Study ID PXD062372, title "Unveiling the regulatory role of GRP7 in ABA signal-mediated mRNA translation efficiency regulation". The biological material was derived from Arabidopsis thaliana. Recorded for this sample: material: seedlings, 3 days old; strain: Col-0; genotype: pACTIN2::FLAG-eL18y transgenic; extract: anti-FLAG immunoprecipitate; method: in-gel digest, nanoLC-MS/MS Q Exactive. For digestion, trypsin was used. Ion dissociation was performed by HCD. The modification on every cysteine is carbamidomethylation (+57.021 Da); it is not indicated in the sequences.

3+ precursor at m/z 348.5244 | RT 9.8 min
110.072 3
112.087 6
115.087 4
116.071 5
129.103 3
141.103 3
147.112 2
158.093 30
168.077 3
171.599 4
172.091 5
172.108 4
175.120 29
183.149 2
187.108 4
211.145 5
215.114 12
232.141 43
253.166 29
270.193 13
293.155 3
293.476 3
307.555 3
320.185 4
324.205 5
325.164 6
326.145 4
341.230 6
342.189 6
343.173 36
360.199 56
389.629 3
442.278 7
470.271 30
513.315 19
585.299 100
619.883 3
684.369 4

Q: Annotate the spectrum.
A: 175.120 -> y1 +R; 232.141 -> y2 +G; 360.199 -> y3 +Q; 270.193 -> b2 +LR; 341.230 -> b3 +A; 470.271 -> b4 +E; 585.299 -> b5 +D; 293.155 -> b5(2+); 684.369 -> b6 +V; 158.093 -> y1-NH3; 215.114 -> y2-NH3; 342.189 -> y3-H2O; 343.173 -> y3-NH3; 172.091 -> y3-NH3(2+); 253.166 -> b2-NH3; 324.205 -> b3-NH3; 442.278 -> a4; 112.087 -> imm R-NH3

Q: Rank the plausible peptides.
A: LRAEDVQGR, probability 0.99

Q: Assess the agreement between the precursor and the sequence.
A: The m/z calculates to 348.5246, so the error is -0.6 ppm.

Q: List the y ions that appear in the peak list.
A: y1, y2 and y3.

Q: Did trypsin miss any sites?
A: missed=1; after R2.